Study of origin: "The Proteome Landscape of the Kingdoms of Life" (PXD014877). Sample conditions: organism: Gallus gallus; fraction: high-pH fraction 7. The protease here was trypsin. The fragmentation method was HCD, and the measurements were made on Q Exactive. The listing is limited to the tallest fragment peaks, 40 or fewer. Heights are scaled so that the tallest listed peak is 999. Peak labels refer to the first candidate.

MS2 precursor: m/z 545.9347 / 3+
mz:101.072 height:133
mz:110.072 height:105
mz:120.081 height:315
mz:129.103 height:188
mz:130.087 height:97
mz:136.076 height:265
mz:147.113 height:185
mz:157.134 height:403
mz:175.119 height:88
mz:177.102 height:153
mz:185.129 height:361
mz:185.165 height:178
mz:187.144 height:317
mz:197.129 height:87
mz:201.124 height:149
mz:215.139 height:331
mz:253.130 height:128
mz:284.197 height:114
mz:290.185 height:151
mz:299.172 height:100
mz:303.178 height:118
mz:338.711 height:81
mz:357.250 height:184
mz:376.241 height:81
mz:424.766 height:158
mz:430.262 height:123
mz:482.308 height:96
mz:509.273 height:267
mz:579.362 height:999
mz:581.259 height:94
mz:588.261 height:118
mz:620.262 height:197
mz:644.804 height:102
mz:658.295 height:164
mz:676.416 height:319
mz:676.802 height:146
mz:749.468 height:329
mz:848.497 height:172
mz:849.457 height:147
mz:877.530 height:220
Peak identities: 147.113 = y1 +K, 620.262 = y11 2+, 676.802 = y12 2+ +L, 185.129 = b2 +AL, 284.197 = b3 +V, 129.103 = y1-H2O, 130.087 = y1-NH3, 588.261 = y11-CH4SO 2+, 644.804 = y12-CH4SO 2+, 157.134 = a2, 110.072 = H immonium, 120.081 = F immonium
Match: ALVLGGFAHM[Oxidation]DTEMK (weak, 60%) / ALVLGGFAHMDTEM[Oxidation]K (very weak, 25%)
These differ only in where the modification sits.
Source protein: Exportin-4 (XPO4, Q5ZMR9) | Location: 757-771 | Species: Gallus gallus